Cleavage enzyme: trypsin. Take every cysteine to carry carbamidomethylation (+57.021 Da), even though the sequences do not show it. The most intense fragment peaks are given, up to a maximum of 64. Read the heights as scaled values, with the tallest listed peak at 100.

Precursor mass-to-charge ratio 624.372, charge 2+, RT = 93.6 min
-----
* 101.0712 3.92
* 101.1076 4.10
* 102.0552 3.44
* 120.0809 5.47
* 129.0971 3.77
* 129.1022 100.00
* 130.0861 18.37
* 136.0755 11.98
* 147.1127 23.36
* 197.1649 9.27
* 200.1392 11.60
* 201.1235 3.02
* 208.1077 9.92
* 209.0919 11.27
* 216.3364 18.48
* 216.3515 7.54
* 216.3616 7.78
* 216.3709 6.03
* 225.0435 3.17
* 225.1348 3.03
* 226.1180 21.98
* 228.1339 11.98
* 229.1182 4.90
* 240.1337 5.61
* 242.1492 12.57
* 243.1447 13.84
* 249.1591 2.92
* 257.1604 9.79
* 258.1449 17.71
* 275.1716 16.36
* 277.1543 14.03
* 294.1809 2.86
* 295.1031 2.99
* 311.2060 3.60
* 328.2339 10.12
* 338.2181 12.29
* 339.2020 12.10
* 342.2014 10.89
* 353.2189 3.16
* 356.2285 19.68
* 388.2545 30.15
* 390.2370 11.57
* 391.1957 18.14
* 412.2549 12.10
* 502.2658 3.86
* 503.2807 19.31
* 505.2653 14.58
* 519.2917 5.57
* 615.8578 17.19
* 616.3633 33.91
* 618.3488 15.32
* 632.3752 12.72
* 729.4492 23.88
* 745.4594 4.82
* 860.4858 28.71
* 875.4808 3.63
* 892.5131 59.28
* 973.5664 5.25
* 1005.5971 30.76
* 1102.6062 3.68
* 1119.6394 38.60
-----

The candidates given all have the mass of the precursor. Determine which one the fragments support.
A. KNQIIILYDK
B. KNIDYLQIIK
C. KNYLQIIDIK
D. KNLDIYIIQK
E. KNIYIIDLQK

Answer: E (KNIYIIDLQK). How many b and y ions does each candidate match? 4 for A, 6 for B, 6 for C, 10 for D and 16 for E.

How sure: 0.99
Labelled peaks: y1 = 147.11; y2 = 275.17; y3 = 388.25; y4 = 503.28; y5 = 616.36; y6 = 729.45; y7 = 892.51; y8 = 1005.60; y9 = 1119.64; b2 = 243.14; b3 = 356.23; b4 = 519.29; b5 = 632.38; b6 = 745.46; b7 = 860.49; b8 = 973.57; y1-H2O = 129.10; y1-NH3 = 130.09; y2-H2O = 257.16; y2-NH3 = 258.14; y7-NH3 = 875.48; y9-NH3 = 1102.61; b2-H2O = 225.13; b2-NH3 = 226.12; b3-H2O = 338.22; b3-NH3 = 339.20; b4-NH3 = 502.27; a1 = 101.11; a3 = 328.23; p-NH3++ = 615.86; int NI-CO = 200.14; int ID-CO = 201.12; int NI = 228.13; int ID = 229.12; int LQ = 242.15; int IY-CO = 249.16; int IY = 277.15; int IID = 342.20; int IYI = 390.24; int NIY = 391.20; int YIID = 505.27; Q immonium = 101.07; Y immonium = 136.08